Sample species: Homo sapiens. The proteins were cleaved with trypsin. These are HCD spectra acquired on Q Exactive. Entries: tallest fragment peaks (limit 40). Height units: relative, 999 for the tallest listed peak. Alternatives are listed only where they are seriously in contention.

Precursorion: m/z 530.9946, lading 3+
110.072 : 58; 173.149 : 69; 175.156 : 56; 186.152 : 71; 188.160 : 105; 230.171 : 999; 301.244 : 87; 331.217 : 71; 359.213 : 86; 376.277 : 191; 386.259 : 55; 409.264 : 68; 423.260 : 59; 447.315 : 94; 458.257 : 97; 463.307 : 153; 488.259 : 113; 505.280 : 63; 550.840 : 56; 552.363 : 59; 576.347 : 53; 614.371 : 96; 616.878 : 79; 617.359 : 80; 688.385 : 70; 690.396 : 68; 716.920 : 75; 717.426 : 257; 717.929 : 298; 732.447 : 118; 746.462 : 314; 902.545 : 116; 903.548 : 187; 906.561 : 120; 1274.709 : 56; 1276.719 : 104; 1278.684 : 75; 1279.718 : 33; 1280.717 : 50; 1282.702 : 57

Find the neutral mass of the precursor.
Applying (m/z − 1.00728) × 3 yields 1589.962 Da.

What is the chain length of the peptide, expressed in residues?
It contains 8 residues.

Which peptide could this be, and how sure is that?
(+229.16)-EEK(+229.16)PSVSK(+229.16)
How sure: 0.99
Also possible: n/a

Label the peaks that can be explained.
230.171 = intact tag; 331.217 = a1; 359.213 = b1; 376.277 = y1; 423.260 = b3++; 463.307 = y2; 488.259 = b2; 552.363 = y6++; 616.878 = y7++; 746.462 = y5

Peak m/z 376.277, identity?
At m/z 376.277 the ion is y1, which denotes the last residue (K), charge 1+.